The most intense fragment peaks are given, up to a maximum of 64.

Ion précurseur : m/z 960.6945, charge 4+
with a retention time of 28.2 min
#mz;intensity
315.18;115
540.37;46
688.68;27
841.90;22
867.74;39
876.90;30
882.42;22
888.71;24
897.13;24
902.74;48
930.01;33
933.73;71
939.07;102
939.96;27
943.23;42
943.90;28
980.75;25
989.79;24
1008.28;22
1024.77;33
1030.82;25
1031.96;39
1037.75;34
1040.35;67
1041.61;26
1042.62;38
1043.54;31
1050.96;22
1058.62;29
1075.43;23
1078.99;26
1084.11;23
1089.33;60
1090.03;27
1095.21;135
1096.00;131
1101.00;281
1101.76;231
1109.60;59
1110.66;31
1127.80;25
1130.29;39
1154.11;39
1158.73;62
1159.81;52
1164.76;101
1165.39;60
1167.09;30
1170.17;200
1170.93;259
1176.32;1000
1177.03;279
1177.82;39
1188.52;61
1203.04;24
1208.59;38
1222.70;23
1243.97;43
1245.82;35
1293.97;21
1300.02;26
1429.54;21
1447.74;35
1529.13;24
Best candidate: NNQNTNNQNPNNQQKPETPPTDNKPNETQPQPQA
P(correct): 90%
Cleavages seen: 5 of 33; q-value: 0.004; Residues the ladder does not order: N1-N9, P10-E17, T18-K24, P25-Q29, P30-Q31, P32-A34
Fragment annotation: 315.18 y(3) +PQA, 540.37 y(5) +PQ, 1109.60 y(10), 1042.62 b(9), 989.79 b(17)^2, 1101.00 b(29)^3, 1176.32 b(31)^3 +PQ, 1170.17 b(31)-H2O^3, 1095.21 b(29)-H2O^3 or b(29)-NH3^3, 1043.54 b(9)+i, 1110.66 y(10)+i

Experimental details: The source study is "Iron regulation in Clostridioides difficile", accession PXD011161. organism=Clostridioides difficile 050-P50-2011. Digestion was done with trypsin. Spectra were recorded on LTQ Orbitrap Elite using CID fragmentation. The fragment scans are low resolution (about ±0.5 m/z).